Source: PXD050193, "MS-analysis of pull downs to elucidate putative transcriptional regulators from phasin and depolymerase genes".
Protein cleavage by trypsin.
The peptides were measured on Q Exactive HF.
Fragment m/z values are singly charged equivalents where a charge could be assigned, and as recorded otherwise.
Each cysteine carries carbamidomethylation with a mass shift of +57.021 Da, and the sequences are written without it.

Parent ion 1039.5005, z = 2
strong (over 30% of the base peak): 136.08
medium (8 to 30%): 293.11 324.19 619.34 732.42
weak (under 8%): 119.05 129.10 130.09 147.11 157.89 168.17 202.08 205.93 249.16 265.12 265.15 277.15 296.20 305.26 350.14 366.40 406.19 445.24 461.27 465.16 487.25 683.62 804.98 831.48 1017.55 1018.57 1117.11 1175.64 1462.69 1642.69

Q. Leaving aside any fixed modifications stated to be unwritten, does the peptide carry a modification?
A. Yes. Modification(s): cyclisation to pyroglutamate on the N-terminus.

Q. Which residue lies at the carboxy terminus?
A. Lysine, written K.

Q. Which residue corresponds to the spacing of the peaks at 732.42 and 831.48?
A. The residue mass of valine (V) is 99.07, which matches the gap of 99.06.

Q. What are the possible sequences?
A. [Gln->pyro-Glu]-QVIYEGDDGTGEVLGTNSIK [secure, 99%]

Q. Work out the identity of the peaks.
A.
- immonium Y, 136.08
- y6, 619.34
- int(YE), 293.11
- y7, 732.42
- b3, 324.19
- y1, 147.11
- int(YE-CO), 265.12
- y15, 1462.69
- y1-NH3, 130.09
- y10, 1017.55
- y4, 461.27
- int(IY), 277.15
- int(IY-CO), 249.16
- y12, 1175.64
- int(IYE), 406.19
- y8, 831.48
- a3, 296.20
- int(YEGD), 465.16
- y1-H2O, 129.10
- b4, 487.25
- int(YEG), 350.14
- int(NS), 202.08

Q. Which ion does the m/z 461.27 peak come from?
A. m/z: 461.27 | Ion: y4 | Description: the last 4 residues (NSIK), charge 1+